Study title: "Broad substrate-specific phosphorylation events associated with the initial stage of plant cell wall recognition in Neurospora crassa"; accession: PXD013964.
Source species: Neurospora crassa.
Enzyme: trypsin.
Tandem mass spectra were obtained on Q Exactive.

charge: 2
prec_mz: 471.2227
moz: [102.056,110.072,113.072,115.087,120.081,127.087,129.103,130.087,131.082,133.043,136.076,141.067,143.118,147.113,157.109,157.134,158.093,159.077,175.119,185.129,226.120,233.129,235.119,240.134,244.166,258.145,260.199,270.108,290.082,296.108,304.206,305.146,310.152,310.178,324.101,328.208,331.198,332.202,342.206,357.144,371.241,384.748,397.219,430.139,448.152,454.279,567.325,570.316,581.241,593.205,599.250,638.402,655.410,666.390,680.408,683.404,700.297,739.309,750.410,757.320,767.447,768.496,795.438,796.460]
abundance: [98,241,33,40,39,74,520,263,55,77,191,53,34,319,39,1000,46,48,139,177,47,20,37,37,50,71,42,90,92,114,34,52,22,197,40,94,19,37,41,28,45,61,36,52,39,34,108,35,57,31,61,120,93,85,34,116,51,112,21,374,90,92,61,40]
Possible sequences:
  ALGTEC[Carbamidomethyl]YK 99%
Formula: C40H64N10O14S | Intensity explained: 61% | Species: Neurospora crassa
Ion assignments:
y1: 147.113
y2: 310.178
y4: 599.250
y5: 700.297
y6: 757.320
b2: 185.129
y1-H2O: 129.103
y1-NH3: 130.087
y4-H2O: 581.241
y6-H2O: 739.309
a2: 157.134
int. GT-CO: 131.082
int. GT-H2O: 141.067
int. GT: 159.077
int. EC[Carbamidomethyl]: 290.082
int. C[Carbamidomethyl]Y-CO: 296.108
int. C[Carbamidomethyl]Y: 324.101
int. GTEC[Carbamidomethyl]: 448.152
imm. E: 102.056
imm. C(cam): 133.043
imm. Y: 136.076